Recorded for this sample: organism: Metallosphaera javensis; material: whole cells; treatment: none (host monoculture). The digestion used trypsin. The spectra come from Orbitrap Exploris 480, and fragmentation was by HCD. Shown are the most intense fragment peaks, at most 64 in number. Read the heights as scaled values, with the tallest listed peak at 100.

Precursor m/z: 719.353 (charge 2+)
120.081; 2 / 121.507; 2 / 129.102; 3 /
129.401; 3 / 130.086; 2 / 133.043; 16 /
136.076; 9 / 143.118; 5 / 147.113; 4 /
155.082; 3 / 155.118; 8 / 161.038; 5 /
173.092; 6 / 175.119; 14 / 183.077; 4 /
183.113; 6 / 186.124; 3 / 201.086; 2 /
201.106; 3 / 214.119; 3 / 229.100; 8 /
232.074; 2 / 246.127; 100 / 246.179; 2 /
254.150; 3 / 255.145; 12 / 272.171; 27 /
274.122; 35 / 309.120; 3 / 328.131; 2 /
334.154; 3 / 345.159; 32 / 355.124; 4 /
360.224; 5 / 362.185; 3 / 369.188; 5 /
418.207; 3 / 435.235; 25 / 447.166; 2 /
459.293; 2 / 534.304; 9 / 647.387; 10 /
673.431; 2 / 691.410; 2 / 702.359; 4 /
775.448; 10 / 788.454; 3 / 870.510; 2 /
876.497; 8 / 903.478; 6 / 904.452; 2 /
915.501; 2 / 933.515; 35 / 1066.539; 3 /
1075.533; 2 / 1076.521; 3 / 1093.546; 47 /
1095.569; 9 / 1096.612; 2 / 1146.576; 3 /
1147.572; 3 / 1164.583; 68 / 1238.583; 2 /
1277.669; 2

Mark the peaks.
y1	175.119
y2	272.171
y3	435.235
y4	534.304
y5	647.387
y6	775.448
y7	876.497
y8	933.515
y9	1093.546
y10	1164.583
y11	1277.669
b2	274.122
b3	345.159
y2-NH3	255.145
y3-NH3	418.207
y8-H2O	915.501
y9-H2O	1075.533
y9-NH3	1076.521
y10-H2O	1146.576
a1	133.043
a2	246.127
internal AC(cam)	232.074
internal C(cam)GTQ	447.166
imm(Y)	136.076
y10-H2O iso1	1147.572

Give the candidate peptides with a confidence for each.
C(cam)LAC(cam)GTQLVYPR, probability 0.99

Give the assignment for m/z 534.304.
m/z 534.304, ion y4, the last 4 residues (VYPR), charge 1+.

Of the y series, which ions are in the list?
y1, y2, y3, y4, y5, y6, y7, y8, y9, y10 and y11.

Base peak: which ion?
The peak at m/z 246.127 is assigned to a2, which represents the first 2 residues (CL), charge 1+, minus CO.

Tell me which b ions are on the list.
b2 and b3.